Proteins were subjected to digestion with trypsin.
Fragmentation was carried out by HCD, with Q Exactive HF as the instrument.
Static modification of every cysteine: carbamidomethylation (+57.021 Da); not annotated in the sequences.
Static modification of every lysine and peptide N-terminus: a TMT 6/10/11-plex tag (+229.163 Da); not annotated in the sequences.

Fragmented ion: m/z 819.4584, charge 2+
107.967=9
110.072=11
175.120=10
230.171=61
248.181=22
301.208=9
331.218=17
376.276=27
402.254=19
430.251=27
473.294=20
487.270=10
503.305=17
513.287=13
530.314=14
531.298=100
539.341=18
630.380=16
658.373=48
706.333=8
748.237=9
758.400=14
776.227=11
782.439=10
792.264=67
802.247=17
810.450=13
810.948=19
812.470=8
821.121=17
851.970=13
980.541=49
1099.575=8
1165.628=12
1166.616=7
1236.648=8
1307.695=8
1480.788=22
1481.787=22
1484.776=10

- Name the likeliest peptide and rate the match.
  TAAGQPTGWYK
Reliability: 0.99
Alternatives: none

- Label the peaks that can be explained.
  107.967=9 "?"
110.072=11 "?"
175.120=10 "?"
230.171=61 "cleaved tag"
248.181=22 "?"
301.208=9 "?"
331.218=17 "b1"
376.276=27 "y1"
402.254=19 "b2"
430.251=27 "?"
473.294=20 "b3"
487.270=10 "?"
503.305=17 "?"
513.287=13 "?"
530.314=14 "b4"
531.298=100 "?"
539.341=18 "y2"
630.380=16 "a5"
658.373=48 "b5"
706.333=8 "?"
748.237=9 "?"
758.400=14 "?"
776.227=11 "?"
782.439=10 "y4"
792.264=67 "?"
802.247=17 "?"
810.450=13 "precursor-H2O^2"
810.948=19 "precursor-NH3^2"
812.470=8 "?"
821.121=17 "?"
851.970=13 "?"
980.541=49 "y6"
1099.575=8 "b9"
1165.628=12 "y8"
1166.616=7 "?"
1236.648=8 "y9"
1307.695=8 "y10"
1480.788=22 "?"
1481.787=22 "?"
1484.776=10 "?"

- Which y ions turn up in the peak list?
  y1, y2, y4, y6, y8, y9 and y10.

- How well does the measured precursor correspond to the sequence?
  The m/z should be 819.4562 in theory, so the error is +2.7 ppm.

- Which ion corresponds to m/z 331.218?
  The peak at m/z 331.218 is assigned to b1, which represents the first residue (T), charge 1+.

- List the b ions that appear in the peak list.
  b1, b2, b3, b4, b5 and b9.